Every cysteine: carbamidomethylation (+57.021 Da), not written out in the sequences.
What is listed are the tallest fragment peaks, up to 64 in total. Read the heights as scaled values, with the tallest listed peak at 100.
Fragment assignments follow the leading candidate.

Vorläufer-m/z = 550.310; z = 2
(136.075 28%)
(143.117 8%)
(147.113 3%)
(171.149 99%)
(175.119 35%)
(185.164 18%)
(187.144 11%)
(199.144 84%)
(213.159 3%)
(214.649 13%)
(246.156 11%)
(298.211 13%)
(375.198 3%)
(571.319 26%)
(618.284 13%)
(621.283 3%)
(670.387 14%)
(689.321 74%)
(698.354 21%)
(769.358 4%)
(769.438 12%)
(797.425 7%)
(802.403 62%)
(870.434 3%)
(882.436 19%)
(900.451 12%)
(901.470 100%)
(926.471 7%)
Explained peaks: 175.12 y1, 246.16 y2, 375.20 y3, 618.28 y5, 689.32 y6, 802.40 y7, 901.47 y8, 199.14 b2, 298.21 b3, 171.15 a2, 185.16 VL-CO internal, 213.16 VL internal
ID: VVVLAQDEAR
ID confidence: 99%
Lower-ranked matches: -
Modified residues: none
Formula: C47H82N14O16
Calculated monoisotopic mass: 1098.6033 Da
Share of listed intensity explained: 73%
Observed mass: 1098.605 Da
Stretches of unproven order: Q6-D7

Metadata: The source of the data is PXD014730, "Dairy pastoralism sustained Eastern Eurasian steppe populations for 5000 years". Sample conditions: organism: Homo sapiens (ancient); material: dental calculus; extract: demineralized, SP3 protein extraction. Digested with trypsin. Spectrometer: Q Exactive.